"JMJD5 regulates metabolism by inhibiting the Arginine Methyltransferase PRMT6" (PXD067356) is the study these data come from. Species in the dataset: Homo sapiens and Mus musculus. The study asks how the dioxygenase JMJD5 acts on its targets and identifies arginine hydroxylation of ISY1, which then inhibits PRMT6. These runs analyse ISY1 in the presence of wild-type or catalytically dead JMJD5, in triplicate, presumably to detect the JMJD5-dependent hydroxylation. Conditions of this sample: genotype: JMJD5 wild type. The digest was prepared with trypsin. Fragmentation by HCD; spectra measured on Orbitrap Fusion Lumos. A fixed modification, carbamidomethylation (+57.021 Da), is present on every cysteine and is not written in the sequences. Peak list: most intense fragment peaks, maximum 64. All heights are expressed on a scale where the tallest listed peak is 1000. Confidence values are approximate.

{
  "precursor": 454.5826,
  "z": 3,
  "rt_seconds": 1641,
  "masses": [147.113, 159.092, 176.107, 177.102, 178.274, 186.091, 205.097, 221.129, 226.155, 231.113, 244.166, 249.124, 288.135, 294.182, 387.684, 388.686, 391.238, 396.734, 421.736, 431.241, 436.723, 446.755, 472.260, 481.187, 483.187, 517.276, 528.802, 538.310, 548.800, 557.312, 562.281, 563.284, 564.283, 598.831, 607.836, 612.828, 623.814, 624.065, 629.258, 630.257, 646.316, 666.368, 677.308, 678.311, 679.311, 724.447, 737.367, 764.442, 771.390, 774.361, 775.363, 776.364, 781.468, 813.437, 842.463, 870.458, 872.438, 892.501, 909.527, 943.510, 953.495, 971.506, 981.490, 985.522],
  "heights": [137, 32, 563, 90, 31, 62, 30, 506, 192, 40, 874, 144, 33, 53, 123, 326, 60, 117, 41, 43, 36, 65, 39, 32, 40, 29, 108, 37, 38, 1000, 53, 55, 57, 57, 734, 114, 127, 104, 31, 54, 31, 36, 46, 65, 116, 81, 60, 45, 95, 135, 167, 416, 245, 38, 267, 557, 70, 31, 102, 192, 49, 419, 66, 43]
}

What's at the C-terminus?
K = lysine.

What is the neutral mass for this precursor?
Neutral mass: 1360.726 Da; formula: (m/z − 1.00728) × 3.

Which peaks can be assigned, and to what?
| m/z | ion |
|---|---|
| 557.312 | y10++ |
| 244.166 | y2+ |
| 607.836 | y11++ |
| 221.129 | a2+ |
| 781.468 | y7+ |
| 226.155 | y2-H2O+ |
| 249.124 | b2+ |
| 147.113 | y1+ |
| 528.802 | y9++ |
| 909.527 | y8+ |
| 177.102 | GF-CO internal |
| 724.447 | y6+ |
| 446.755 | y8-NH3++ |
| 391.238 | y7++ |
| 598.831 | y11-H2O++ |
| 764.442 | y7-NH3+ |
| 231.113 | b2-H2O+ |
| 548.800 | y10-NH3++ |
| 288.135 | b3-H2O+ |
| 892.501 | y8-NH3+ |
| 205.097 | GF internal |

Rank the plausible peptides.
#1 FTGFQGPRQVPK, probability 0.99
Looks chimeric with: MPDMHFK/2 at m/z 453.20, with y2+ 294.182, y3+ 431.241, y4+ 562.281, y5+ 677.308, y6+ 774.361